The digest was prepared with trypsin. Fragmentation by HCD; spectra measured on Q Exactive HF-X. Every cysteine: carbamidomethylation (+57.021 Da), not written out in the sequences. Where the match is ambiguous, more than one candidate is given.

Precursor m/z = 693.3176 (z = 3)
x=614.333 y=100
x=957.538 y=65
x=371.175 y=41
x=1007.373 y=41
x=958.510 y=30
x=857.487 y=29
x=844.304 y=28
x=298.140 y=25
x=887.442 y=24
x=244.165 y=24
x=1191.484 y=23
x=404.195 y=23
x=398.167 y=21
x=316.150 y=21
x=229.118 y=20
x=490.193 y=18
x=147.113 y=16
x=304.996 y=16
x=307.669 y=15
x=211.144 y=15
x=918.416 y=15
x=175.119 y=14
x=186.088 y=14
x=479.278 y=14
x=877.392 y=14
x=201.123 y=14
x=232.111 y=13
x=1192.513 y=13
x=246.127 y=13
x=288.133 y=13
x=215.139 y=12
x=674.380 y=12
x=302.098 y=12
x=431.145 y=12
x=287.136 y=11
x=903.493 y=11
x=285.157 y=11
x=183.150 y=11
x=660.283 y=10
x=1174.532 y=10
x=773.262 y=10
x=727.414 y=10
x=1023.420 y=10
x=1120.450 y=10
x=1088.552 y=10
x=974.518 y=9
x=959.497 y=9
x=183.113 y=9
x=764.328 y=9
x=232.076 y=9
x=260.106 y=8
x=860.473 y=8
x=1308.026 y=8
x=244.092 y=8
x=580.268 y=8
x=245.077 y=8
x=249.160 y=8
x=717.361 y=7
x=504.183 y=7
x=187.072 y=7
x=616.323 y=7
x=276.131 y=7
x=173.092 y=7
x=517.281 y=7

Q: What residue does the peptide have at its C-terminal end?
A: Lysine [K].

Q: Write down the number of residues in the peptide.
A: Its length is 17 residues.

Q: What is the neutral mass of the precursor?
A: 2076.931 Da [(m/z − 1.00728) × 3].

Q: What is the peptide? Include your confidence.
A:
1) CVCTHDAYLACIPLCPK | almost certain, 99%

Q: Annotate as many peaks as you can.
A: 147.11 -> y1 | 232.11 -> a2 | 244.17 -> y2 | 260.11 -> b2 | 307.67 -> y5²⁺ | 371.18 -> int CIP | 404.20 -> y3 | 504.18 -> b8²⁺ | 517.28 -> y4 | 614.33 -> y5 | 727.41 -> y6 | 773.26 -> b6 | 844.30 -> b7 | 887.44 -> y7 | 1007.37 -> b8 | 1120.45 -> b9 | 1191.48 -> b10

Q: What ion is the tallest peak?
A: The signal at m/z 614.333 is annotated y5: the last 5 residues (PLCPK), charge 1+.

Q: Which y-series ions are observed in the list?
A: y1, y2, y3, y4, y5, y6 and y7.